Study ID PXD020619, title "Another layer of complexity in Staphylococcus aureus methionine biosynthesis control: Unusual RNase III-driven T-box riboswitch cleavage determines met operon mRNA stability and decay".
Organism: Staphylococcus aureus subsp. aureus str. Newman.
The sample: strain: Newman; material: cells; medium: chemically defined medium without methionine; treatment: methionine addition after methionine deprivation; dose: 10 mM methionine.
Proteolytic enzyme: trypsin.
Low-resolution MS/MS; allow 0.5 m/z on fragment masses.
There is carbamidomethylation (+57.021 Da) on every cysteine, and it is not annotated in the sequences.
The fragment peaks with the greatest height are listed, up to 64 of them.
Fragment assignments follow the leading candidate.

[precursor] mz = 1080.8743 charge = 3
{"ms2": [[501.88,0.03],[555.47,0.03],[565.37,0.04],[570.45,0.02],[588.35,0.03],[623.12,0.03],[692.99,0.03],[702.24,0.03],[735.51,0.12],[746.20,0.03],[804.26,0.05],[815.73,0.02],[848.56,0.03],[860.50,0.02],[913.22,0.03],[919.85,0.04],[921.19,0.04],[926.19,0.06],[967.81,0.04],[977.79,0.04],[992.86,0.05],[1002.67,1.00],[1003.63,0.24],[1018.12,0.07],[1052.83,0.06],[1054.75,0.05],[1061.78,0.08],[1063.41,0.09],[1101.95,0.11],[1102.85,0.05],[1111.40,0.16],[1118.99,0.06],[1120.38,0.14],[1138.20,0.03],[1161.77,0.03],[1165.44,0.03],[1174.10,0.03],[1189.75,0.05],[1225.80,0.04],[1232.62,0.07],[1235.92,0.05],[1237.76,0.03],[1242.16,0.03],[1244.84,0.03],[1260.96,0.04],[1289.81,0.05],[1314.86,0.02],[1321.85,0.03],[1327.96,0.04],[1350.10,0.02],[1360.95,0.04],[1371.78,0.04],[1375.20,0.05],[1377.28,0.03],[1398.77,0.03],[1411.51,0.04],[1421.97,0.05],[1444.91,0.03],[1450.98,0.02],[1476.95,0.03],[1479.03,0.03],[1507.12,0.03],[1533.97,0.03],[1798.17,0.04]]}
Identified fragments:
- y6, 588.35
- y7 +F, 735.51
- y8 +I, 848.56
- y10 +PG, 1002.67
- y10++, 501.88
- y11 +V, 1101.95
- y13 +TS, 1289.81
- y27++, 1421.97
- b11, 1161.77
- b16++, 860.50
- b17++ +M, 926.19
- b21++, 1120.38
- b30++, 1533.97
- y6-H2O, 570.45
- b21-H2O++, 1111.40
- y10 isotope, 1003.63
- y11 isotope, 1102.85
Match: DLGITNDVGYIVTKDDMTTSVPGIFAAGDVR, good
Molecular formula: C141H226N36O49S
Explained intensity: 54%
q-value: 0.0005